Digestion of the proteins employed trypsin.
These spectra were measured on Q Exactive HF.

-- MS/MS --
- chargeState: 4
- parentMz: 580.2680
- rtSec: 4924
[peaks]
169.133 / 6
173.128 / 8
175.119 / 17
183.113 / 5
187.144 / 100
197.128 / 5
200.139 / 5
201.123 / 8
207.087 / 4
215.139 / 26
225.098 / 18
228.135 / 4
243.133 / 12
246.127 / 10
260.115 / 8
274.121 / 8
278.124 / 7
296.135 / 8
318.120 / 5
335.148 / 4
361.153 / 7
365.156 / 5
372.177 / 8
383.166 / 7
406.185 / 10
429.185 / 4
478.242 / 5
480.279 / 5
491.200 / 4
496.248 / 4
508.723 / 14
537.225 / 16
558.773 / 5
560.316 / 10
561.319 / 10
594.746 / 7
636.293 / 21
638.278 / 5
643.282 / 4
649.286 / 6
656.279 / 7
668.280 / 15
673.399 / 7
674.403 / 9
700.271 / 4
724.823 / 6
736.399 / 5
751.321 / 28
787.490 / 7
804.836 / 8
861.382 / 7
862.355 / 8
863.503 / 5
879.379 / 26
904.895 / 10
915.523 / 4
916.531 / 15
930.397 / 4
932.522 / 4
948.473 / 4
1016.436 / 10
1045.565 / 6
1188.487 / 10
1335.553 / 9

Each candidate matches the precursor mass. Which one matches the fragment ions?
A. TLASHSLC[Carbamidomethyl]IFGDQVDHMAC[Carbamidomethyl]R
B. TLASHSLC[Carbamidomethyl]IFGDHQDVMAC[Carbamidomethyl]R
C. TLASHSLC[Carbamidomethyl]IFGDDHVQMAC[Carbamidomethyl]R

Answer: B, TLASHSLC[Carbamidomethyl]IFGDHQDVMAC[Carbamidomethyl]R.

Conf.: near certain, 99%
Ions assigned: 173.128 is internal SL-CO | 175.119 is y1 | 183.113 is internal SL-H2O | 187.144 is a2 | 197.128 is b2-H2O | 201.123 is internal SL | 207.087 is internal SH-H2O | 215.139 is b2 | 225.098 is internal SH | 246.127 is internal LC[Carbamidomethyl]-CO | 274.121 is internal LC[Carbamidomethyl] | 278.124 is internal ASH-H2O | 296.135 is internal ASH | 318.120 is y2-NH3 | 335.148 is y2 | 361.153 is internal SLC[Carbamidomethyl] | 383.166 is internal ASHS | 406.185 is y3 | 508.723 is y8++ | 537.225 is y4 | 594.746 is y10++ | 636.293 is y5 | 649.286 is y16+++ | 668.280 is y11++ | 724.823 is y12++ | 751.321 is y6 | 804.836 is y13++ | 861.382 is y14++ | 862.355 is y7-NH3 | 879.379 is y7 | 904.895 is y15++ | 1016.436 is y8 | 1188.487 is y10 | 1335.553 is y11
Likely interfering peptide: IEELLSALNR (2+, m/z 579.33): 243.133 is b2 | 372.177 is b3 | 560.316 is y5 | 673.399 is y6 | 915.523 is y8